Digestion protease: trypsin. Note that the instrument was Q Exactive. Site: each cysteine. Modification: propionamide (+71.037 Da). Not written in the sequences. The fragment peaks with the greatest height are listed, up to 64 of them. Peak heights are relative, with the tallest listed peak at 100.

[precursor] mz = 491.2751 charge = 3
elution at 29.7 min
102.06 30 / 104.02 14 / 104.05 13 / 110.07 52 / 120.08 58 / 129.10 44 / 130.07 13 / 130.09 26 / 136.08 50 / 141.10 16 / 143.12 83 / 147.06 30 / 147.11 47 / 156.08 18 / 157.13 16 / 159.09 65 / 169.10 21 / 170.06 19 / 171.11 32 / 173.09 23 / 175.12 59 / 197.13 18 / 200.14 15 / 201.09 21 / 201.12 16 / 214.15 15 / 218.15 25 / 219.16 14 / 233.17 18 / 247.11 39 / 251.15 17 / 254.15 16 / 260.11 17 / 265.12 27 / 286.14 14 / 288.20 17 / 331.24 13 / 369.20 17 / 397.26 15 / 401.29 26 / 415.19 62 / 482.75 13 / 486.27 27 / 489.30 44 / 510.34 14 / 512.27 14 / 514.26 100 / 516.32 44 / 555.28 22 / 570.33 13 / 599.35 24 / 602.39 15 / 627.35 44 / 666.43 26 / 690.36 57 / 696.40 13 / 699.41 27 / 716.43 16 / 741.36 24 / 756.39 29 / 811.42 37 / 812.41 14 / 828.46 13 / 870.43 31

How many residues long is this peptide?
Its length is 13 residues.

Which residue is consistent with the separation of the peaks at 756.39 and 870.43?
The gap comes to 114.04. The residue that fits is asparagine (N), residue mass 114.04.

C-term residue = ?
K = lysine.

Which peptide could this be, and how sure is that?
  REEVIENLGTIAK (almost certain)

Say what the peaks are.
102.06,immonium E
129.10,y1-H2O
130.09,y1-NH3
147.11,y1
200.14,y2-H2O
201.12,y2-NH3
218.15,y2
331.24,y3
415.19,b3
486.27,a4
489.30,y5
514.26,b4
599.35,a5
602.39,y6
627.35,b5
716.43,y7
756.39,b6
870.43,b7

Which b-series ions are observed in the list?
b3, b4, b5, b6 and b7.

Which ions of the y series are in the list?
y1, y2, y3, y5, y6 and y7.

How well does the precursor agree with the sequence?
-0.5 ppm, based on a calculated m/z of 491.2753.